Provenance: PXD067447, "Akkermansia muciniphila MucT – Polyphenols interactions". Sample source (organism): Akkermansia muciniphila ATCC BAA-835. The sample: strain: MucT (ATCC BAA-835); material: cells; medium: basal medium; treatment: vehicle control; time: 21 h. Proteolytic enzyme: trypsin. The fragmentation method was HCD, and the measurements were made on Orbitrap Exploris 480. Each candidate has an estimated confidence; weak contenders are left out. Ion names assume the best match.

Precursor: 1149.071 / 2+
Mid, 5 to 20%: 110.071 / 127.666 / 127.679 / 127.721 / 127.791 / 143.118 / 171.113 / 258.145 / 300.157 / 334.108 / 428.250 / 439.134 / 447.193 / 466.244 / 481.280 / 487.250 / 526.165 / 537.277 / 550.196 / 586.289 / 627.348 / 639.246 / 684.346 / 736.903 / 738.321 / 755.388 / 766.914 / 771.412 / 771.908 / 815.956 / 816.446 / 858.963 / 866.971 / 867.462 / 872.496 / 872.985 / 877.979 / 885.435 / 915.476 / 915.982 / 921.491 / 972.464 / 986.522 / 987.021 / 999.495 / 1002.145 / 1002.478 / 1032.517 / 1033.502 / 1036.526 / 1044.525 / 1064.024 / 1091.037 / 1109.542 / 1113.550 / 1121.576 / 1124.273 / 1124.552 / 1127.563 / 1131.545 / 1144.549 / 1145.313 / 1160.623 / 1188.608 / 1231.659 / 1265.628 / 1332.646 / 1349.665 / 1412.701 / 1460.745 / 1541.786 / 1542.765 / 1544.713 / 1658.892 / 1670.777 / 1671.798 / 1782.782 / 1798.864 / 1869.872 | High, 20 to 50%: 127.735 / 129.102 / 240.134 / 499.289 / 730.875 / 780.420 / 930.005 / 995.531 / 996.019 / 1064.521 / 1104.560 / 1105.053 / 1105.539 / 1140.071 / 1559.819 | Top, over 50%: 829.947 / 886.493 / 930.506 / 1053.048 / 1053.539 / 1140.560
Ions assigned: 886.493 = b16 2+ | 1140.560 = precursor-NH3 2+ | 1053.048 = b19 2+ | 930.506 = b17 2+ iso1 | 829.947 = b15 2+ | 930.005 = b17 2+ | 1105.053 = y20-NH3 2+ | 499.289 = b5 | 1140.071 = precursor-H2O 2+ | 1104.560 = b20 2+ | 240.134 = internal EK-H2O | 780.420 = b14 2+ | 1559.819 = b14 | 730.875 = b13 2+ | 995.531 = b18 2+ | 999.495 = y18 2+ | 171.113 = b2 | 1460.745 = b13 | 639.246 = y6 | 1658.892 = b15 | 1113.550 = y20 2+ | 627.348 = b6 | 738.321 = y7 | 771.908 = b14-NH3 2+ | 481.280 = b5-H2O | 1188.608 = b10 | 258.145 = internal EK | 1798.864 = y16 | 1542.765 = b14-NH3 | 526.165 = y5 | 987.021 = b18-NH3 2+ | 143.118 = a2 | 771.412 = b14-H2O 2+ | 1412.701 = y13 | 885.435 = b8 | 1869.872 = y17 | 1109.542 = y11 | 428.250 = b4 | 921.491 = b17-NH3 2+ | 1044.525 = b19-NH3 2+ | 1265.628 = y12 | 300.157 = b3 | 334.108 = internal SMD | 1670.777 = y15 | 1064.024 = y19 2+ | 447.193 = internal LSMD | 1332.646 = b12 | 1541.786 = b14-H2O | 986.522 = b18-H2O 2+ | 877.979 = b16-NH3 2+ | 439.134 = y4 | 1032.517 = b9 | 586.289 = b10-NH3 2+
Match: AVEKAQEEFRSGKVVLSMDCA
Confidence in the match: 99%
Runners-up: nothing close
Modified residues: none
Chemical formula: C97H161N27O33S2
Intensity explained: 62%
Bond coverage: 18 of 20
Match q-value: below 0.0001
Protein match: enoyl-[acyl-carrier-protein] reductase (Amuc_1190, B2URD0)
Protein positions: 313-333
Neutral mass: 2296.127 Da
Order not fixed by the main ion series: S11-G12